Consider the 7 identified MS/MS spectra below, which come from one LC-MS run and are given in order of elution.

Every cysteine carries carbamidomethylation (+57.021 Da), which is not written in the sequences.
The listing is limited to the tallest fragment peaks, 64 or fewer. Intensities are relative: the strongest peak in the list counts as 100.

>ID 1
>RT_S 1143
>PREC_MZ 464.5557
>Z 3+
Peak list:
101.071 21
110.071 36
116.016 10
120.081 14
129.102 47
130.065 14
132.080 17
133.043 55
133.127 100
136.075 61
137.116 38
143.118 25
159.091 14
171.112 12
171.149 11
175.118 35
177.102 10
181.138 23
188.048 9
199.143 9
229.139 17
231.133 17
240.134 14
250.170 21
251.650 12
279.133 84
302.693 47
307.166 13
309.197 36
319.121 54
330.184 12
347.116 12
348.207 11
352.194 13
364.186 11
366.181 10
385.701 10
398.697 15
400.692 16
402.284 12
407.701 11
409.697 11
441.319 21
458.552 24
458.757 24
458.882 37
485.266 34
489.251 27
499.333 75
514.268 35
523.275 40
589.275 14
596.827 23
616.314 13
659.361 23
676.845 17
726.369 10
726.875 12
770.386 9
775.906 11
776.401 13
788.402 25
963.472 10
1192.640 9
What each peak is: y1 (175.118) | y3 (402.284) | y4 (499.333) | y4++ (250.170) | y5 (659.361) | y5++ (330.184) | y6 (788.402) | y7++ (458.757) | y8++ (523.275) | y9++ (616.314) | b2 (347.116) | y6-H2O++ (385.701) | y8-H2O++ (514.268) | a1 (133.043) | a2 (319.121) | precursor-H2O+++ (458.552) | precursor-NH3+++ (458.882) | Imm-W (159.091)
Match: CWEKECPVKR [almost certain, 99%]
Mods: only the fixed ones | Error: -2.4 ppm | Protein match: tRNA (guanine(26)-N(2))-dimethyltransferase (TRMT1, Q9NXH9) | Position in protein: 501-510 | Stretches of unproven order: V8-K9

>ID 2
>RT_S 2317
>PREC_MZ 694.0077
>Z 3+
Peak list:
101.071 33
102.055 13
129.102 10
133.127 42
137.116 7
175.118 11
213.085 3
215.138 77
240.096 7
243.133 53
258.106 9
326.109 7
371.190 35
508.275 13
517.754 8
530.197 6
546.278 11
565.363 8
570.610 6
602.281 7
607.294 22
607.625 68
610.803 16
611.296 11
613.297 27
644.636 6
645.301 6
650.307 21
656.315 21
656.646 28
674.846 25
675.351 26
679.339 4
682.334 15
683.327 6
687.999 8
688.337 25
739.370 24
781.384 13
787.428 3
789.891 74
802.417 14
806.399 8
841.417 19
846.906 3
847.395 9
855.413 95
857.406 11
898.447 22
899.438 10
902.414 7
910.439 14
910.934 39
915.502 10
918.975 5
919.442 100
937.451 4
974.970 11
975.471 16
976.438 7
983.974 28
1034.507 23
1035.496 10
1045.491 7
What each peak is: y1 (175.118) | y8++ (546.278) | y9++ (610.803) | y10++ (674.846) | y11++ (739.370) | y12++ (789.891) | y13++ (855.413) | y13+++ (570.610) | y14++ (919.442) | y14+++ (613.297) | y15+++ (656.315) | b2 (243.133) | b3 (371.190) | y12-NH3++ (781.384) | y13-NH3++ (846.906) | y14-H2O++ (910.439) | y14-NH3++ (910.934) | a2 (215.138) | precursor-H2O+++ (687.999) | int EQ-H2O (240.096) | int EQ (258.106) | Imm-Q (101.071) | Imm-E (102.055) | y15+++ 13C (656.646) | y10++ 13C (675.351)
Match: LEQMTEKEREQELFNR [almost certain, 99%]
Mods: none | Error: -2.0 ppm | Protein match: RNA polymerase-associated protein RTF1 homolog (RTF1, Q92541) | Position in protein: 196-211 | Stretches of unproven order: R9-N15

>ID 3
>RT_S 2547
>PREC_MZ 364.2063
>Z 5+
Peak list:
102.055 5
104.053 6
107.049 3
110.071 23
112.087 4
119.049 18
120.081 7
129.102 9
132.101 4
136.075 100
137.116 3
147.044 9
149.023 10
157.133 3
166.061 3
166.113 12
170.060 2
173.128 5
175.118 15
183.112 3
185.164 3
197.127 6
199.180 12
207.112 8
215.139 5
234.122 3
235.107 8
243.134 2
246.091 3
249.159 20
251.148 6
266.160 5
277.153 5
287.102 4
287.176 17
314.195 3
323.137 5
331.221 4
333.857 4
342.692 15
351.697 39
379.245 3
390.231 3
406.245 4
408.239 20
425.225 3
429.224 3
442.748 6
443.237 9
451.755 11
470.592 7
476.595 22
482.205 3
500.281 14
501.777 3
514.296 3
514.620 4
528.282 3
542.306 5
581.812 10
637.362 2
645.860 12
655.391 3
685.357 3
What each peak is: y1 (175.118) | y2 (331.221) | y2++ (166.113) | y4++ (287.176) | y5++ (351.697) | y6++ (408.239) | y7++ (451.755) | y8++ (500.281) | y8+++ (333.857) | y9++ (581.812) | y10++ (645.860) | y11+++ (476.595) | b2 (277.153) | b5 (655.391) | b8++ (501.777) | y2-NH3 (314.195) | y3-NH3 (443.237) | y5-NH3 (685.357) | y5-H2O++ (342.692) | y7-H2O++ (442.748) | a2 (249.159) | int LE-CO (215.139) | int LE (243.134) | int IH (251.148) | int HK (266.160) | int IHK (379.245) | int HKY (429.224) | int IHKY (542.306) | Imm-E (102.055) | Imm-H (110.071) | Imm-R-NH3 (112.087) | Imm-Y (136.075)
Match: YIIHKYPSLELERR [almost certain, 99%]
Mods: none | Error: -2.4 ppm | Protein match: Heterochromatin protein 1-binding protein 3 (HP1BP3, Q5SSJ5) | Position in protein: 186-199 | Stretches of unproven order: Y1-I2, L11-E12

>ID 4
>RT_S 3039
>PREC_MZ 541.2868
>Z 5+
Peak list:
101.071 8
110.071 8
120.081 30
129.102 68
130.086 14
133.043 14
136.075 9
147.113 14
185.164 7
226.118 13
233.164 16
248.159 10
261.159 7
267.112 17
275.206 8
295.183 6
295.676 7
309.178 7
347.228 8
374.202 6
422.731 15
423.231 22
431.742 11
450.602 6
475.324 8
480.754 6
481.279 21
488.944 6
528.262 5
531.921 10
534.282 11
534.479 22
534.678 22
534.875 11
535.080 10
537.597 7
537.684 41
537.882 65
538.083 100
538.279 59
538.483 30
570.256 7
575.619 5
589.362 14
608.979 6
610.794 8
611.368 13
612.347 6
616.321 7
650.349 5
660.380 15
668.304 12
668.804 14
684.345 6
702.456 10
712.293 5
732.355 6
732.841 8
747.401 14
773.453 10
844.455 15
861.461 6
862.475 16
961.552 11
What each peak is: y1 (147.113) | y2 (248.159) | y3 (347.228) | y4 (475.324) | y5 (589.362) | y5++ (295.183) | y6 (702.456) | y7 (862.475) | y7++ (431.742) | y8 (961.552) | y8++ (481.279) | y11+++ (450.602) | y12+++ (488.944) | y1-H2O (129.102) | y1-NH3 (130.086) | y7-H2O (844.455) | y7-H2O++ (422.731) | y7-NH3++ (423.231) | b5-H2O++ (309.178) | b8-H2O++ (480.754) | b10-H2O++ (610.794) | b11-H2O++ (668.304) | b11-NH3++ (668.804) | b12-H2O++ (732.355) | b12-NH3++ (732.841) | a1 (101.071) | precursor-H2O^5 (537.684) | precursor-NH3^5 (537.882) | int FI-CO (233.164) | int FI (261.159) | Imm-H (110.071) | Imm-F (120.081) | Imm-C(cam) (133.043) | precursor-NH3^5 13C (538.083) | precursor-NH3^5 13C2 (538.279) | precursor-NH3^5 13C3 (538.483)
Match: QLKQHQNTMEDKFIVCLNKVTK [highly likely, 90%]
Mods: only the fixed ones | Error: -2.5 ppm | Protein match: DNA-dependent protein kinase catalytic subunit (PRKDC, P78527) | Position in protein: 2348-2369 | Stretches of unproven order: Q1-E10, K12-I14

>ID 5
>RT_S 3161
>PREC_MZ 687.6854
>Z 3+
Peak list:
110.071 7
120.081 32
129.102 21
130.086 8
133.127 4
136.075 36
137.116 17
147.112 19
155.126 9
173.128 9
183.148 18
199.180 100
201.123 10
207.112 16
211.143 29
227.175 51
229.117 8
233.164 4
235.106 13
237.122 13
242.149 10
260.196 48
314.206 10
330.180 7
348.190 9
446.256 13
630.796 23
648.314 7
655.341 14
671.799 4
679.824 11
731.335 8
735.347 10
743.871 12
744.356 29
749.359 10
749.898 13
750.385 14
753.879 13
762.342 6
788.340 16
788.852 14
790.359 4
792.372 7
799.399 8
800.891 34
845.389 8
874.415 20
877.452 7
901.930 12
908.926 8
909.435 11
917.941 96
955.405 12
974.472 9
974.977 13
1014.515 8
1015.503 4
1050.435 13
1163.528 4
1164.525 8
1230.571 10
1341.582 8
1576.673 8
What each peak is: y1 (147.112) | y2 (260.196) | y4 (446.256) | y6 (648.314) | y7 (749.359) | y8 (877.452) | y9 (1014.515) | y11 (1230.571) | y12++ (679.824) | y13++ (744.356) | y14++ (800.891) | y15++ (874.415) | y16++ (917.941) | y17++ (974.472) | b2 (227.175) | b3 (314.206) | y1-H2O (129.102) | y1-NH3 (130.086) | y13-H2O++ (735.347) | y14-NH3++ (792.372) | y16-H2O++ (908.926) | y16-NH3++ (909.435) | b14-H2O++ (799.399) | a2 (199.180) | int LS-CO (173.128) | int LS (201.123) | int SF-CO (207.112) | int DI (229.117) | int SF (235.106) | int LSF-H2O (330.180) | int LSF (348.190) | Imm-H (110.071) | Imm-F (120.081) | y17++ 13C (974.977)
Match: LLSFLEQSEHKTSDADIK [almost certain, 99%]
Mods: none | Error: -4.0 ppm | Protein match: BRCA1-A complex subunit RAP80 (UIMC1, Q96RL1) | Position in protein: 625-642 | Stretches of unproven order: S8-E9, S13-D14, A15-D16

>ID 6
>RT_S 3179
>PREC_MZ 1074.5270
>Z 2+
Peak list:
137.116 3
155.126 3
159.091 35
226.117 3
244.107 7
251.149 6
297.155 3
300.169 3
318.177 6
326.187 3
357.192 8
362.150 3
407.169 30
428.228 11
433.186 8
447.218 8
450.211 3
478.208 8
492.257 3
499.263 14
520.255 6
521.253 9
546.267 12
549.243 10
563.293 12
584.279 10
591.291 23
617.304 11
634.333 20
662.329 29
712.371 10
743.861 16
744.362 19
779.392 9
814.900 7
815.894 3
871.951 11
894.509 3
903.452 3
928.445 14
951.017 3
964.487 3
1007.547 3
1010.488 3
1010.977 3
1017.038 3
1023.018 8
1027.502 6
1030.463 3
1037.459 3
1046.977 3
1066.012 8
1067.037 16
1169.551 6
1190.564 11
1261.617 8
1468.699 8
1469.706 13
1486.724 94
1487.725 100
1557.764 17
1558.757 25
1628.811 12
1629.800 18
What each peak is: y3 (318.177) | y4 (447.218) | y5 (584.279) | y6 (712.371) | y8 (928.445) | y9 (1027.502) | y10 (1190.564) | y11 (1261.617) | y13 (1486.724) | y13++ (743.861) | y14 (1557.764) | y14++ (779.392) | y15 (1628.811) | y15++ (814.900) | y17++ (964.487) | b3 (407.169) | b4 (520.255) | b5 (591.291) | b6 (662.329) | y9-NH3 (1010.488) | y13-H2O (1468.699) | y13-NH3 (1469.706) | a4 (492.257) | a5 (563.293) | a6 (634.333) | precursor-NH3++ (1066.012) | int PQ (226.117) | int GW (244.107) | int APQ (297.155) | int WL (300.169) | int GWL (357.192) | int GWLA (428.228) | Imm-W (159.091) | y13++ 13C (744.362) | y13 13C (1487.725) | y14 13C (1558.757)
Match: YGWLAAPQAYVSEKHEGNK [almost certain, 99%]
Mods: none | Error: -1.9 ppm | Protein match: 1,4-alpha-glucan-branching enzyme (GBE1, Q04446) | Position in protein: 594-612 | Stretches of unproven order: Y1-G2, P7-Q8, S12-E13, G17-K19

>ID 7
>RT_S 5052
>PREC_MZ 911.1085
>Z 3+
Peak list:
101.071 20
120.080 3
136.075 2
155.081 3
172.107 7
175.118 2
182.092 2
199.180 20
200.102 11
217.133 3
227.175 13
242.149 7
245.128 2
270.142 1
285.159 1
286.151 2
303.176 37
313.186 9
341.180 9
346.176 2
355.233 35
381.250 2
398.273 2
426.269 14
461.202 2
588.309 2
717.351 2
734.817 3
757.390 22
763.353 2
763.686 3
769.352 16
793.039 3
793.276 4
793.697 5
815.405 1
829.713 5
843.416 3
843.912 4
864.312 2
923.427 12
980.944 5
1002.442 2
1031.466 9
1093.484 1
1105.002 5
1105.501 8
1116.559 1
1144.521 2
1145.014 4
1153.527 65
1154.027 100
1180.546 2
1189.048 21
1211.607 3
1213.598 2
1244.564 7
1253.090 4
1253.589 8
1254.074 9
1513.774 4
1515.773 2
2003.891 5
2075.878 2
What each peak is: y1 (175.118) | y2 (303.176) | y5 (588.309) | y6 (717.351) | y13 (1513.774) | y13++ (757.390) | y15++ (843.416) | y16++ (923.427) | y17++ (980.944) | y18++ (1031.466) | y19++ (1105.002) | y20++ (1153.527) | y21++ (1189.048) | b2 (227.175) | b3 (355.233) | b4 (426.269) | y2-NH3 (286.151) | y20-H2O++ (1144.521) | y20-NH3++ (1145.014) | y22-NH3++ (1244.564) | a2 (199.180) | a4 (398.273) | int GP (155.081) | int QA-CO (172.107) | int QA (200.102) | int PF-CO (217.133) | int LQ (242.149) | int PF (245.128) | int LQA (313.186) | int PFT (346.176) | int PFTD (461.202) | Imm-Q (101.071) | Imm-F (120.080) | y15++ 13C (843.912) | y19++ 13C (1105.501) | y20++ 13C (1154.027)
Match: LLQAPFTDCGDGPMLRLEELGDQR [almost certain, 99%]
Mods: only the fixed ones | Error: -2.5 ppm | Protein match: Inositol 1,4,5-trisphosphate-gated calcium channel ITPR1 (ITPR1, Q14643) | Position in protein: 522-545 | Stretches of unproven order: G10-D11, G12-E18, L20-D22

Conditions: The sample was sourced from Homo sapiens. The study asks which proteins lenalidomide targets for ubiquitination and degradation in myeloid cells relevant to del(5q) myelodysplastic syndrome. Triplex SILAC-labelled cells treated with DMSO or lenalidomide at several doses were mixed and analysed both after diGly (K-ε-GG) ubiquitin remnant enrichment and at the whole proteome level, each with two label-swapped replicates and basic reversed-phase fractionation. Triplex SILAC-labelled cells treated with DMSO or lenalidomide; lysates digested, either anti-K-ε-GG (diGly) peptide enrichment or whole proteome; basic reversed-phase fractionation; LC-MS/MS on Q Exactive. Sample details: extract: whole proteome; method: triplex SILAC (light/medium/heavy), basic reversed-phase fractionation, Q Exactive; silac mix: light lenalidomide 1 uM, medium lenalidomide 10 uM, heavy DMSO; fraction: 15. Digestion enzyme: trypsin. Spectra were acquired by HCD fragmentation.